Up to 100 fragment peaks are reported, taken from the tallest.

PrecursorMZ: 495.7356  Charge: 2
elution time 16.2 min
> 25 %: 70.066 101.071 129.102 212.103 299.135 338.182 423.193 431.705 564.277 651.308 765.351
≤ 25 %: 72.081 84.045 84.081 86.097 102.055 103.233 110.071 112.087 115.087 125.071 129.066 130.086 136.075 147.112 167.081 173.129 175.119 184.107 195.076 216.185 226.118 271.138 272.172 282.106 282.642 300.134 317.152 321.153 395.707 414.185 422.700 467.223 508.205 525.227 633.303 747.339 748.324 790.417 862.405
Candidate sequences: {"GAPNSPEYR": 0.99}
Monoisotopic mass: 989.4567 Da
Precursor mass error: -0.0 ppm
Intensity explained: 85%
Bond coverage: 7 of 8
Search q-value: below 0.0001
Species: Nasonia vitripennis
Neutral mass: 989.457 Da
Peak identities: {"175.119": "y1", "338.182": "y2", "467.223": "y3", "564.277": "y4", "282.642": "y4²⁺", "651.308": "y5", "765.351": "y6", "862.405": "y7", "431.705": "y7²⁺", "129.066": "b2", "226.118": "b3", "321.153": "y2-NH3", "633.303": "y5-H2O", "317.152": "y5-H2O²⁺", "747.339": "y6-H2O", "748.324": "y6-NH3", "422.700": "y7-H2O²⁺", "423.193": "y7-NH3²⁺", "101.071": "a2", "184.107": "internal PN-CO", "212.103": "internal PN", "299.135": "internal PNS", "525.227": "internal PNSPE", "70.066": "imm. P", "84.045": "imm. E-H2O", "102.055": "imm. E", "112.087": "imm. R-NH3", "136.075": "imm. Y"}

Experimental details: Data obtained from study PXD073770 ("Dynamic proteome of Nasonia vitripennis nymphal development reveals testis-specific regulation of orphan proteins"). This one is from Nasonia vitripennis. The proteins had been digested by trypsin. Measured on Q Exactive HF.